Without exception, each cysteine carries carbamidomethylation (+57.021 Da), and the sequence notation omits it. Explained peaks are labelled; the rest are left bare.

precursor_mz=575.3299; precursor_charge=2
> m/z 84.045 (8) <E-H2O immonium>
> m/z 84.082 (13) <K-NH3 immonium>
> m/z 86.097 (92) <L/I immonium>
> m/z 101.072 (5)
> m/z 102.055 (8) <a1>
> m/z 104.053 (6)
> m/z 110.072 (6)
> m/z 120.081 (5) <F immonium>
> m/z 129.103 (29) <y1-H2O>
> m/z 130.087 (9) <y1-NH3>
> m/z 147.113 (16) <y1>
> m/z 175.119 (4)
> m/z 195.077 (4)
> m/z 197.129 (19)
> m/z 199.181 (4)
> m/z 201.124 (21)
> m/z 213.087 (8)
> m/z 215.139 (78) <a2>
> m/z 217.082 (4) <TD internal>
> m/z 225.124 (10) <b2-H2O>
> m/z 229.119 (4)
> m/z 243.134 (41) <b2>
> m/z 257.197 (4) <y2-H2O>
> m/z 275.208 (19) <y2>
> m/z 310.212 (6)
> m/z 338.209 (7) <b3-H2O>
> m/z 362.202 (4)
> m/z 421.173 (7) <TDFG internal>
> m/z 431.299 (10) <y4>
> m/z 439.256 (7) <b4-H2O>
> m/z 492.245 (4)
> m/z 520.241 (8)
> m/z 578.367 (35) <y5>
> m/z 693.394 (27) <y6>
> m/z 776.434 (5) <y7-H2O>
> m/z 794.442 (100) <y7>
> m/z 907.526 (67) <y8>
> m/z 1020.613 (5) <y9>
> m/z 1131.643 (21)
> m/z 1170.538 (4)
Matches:
- ELITDFGVKK - 99%
Explained intensity: 83%
Bond coverage: 8 of 9
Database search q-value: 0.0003
Protein match: Purine nucleoside phosphorylase DeoD-type (deoD, A0A144DXX3)
Organism: Enterobacter cloacae
Observed mass: 1148.645 Da
Residues whose order the peaks leave open: G7-V8

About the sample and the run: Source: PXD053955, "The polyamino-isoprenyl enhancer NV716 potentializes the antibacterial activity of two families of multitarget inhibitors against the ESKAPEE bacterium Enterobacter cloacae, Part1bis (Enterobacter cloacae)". The origin of the sample is Enterobacter cloacae. Experimental condition: strain: ATCC 23355; material: cell lysate; extract: streptavidin enrichment of click-labelled proteins. The proteins underwent trypsin digestion. Source instrument: Q Exactive Plus. The software merged each recognised isotope cluster into one peak at charge 1.